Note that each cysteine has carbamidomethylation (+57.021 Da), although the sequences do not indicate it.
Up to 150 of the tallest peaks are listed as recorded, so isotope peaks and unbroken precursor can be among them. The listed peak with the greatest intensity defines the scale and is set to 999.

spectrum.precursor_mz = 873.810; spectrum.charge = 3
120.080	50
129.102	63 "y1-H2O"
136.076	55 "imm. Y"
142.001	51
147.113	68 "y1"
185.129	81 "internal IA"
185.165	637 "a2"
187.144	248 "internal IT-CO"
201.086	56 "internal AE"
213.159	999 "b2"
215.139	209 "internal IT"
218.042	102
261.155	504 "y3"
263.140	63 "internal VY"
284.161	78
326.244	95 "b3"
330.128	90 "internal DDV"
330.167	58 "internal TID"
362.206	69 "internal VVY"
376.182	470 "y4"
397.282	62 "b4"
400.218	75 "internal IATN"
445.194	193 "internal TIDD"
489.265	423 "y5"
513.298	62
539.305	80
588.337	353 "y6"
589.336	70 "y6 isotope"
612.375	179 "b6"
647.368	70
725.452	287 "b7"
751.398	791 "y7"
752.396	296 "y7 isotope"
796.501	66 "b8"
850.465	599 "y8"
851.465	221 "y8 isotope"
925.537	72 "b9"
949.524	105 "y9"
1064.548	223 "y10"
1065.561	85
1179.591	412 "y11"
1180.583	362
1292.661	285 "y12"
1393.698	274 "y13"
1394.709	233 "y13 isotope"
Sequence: IVIATNIAETSITIDDVVYVIDGGK, 99%
Modified residues: none
Elemental formula: C117H195N27O40
Monoisotopic mass: 2618.4055 Da
Explained intensity: 91%
Protein match: ATP-dependent DNA/RNA helicase DHX36 (Dhx36, Q8VHK9)
Protein's organism: Mus musculus
Neutral mass: 2618.408 Da
Order not shown by the fragments: I1-V2, T5-N6, T10-I12

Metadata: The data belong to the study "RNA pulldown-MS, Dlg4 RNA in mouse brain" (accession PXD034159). Species: Mus musculus. Conditions of this sample: material: brain lysate; extract: RNA pulldown eluate (biotin elution). The digest was prepared with trypsin. Acquisition instrument: Q Exactive HF.